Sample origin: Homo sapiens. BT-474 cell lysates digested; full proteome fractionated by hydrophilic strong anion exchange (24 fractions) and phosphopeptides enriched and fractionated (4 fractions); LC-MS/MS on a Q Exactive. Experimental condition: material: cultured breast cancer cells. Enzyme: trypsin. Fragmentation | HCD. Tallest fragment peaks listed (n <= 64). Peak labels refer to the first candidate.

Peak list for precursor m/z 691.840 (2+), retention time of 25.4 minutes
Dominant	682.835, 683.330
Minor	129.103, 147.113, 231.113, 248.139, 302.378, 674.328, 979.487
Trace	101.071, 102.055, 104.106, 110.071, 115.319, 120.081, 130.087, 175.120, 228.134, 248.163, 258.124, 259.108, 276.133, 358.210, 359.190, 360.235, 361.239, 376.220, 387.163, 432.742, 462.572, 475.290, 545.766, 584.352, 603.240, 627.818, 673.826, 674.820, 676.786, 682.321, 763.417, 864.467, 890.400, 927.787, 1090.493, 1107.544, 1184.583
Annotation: 147.113 -> y1, 248.163 -> y2, 376.220 -> y3, 475.290 -> y4, 763.417 -> y6, 864.467 -> y7, 432.742 -> y7++, 979.487 -> y8, 1107.544 -> y9, 627.818 -> y10++, 276.133 -> b2, 129.103 -> y1-H2O, 130.087 -> y1-NH3, 358.210 -> y3-H2O, 359.190 -> y3-NH3, 545.766 -> y9-NH3++, 258.124 -> b2-H2O, 259.108 -> b2-NH3, 387.163 -> b3-NH3, 603.240 -> b5-NH3, 890.400 -> b7-H2O, 101.071 -> a1, 248.139 -> a2, 682.835 -> prec-H2O++, 683.330 -> prec-NH3++, 228.134 -> internal VQ, 120.081 -> imm. F
Hits:
* QFQDTC(+57.02)KVQTK: 99%
Molecular formula: C58H95N17O20S | Matched intensity: 77% | Backbone bonds with an ion: 9 of 10 | Taxon: Homo sapiens | Neutral mass: 1381.665 Da | Stretches of unproven order: C6-K7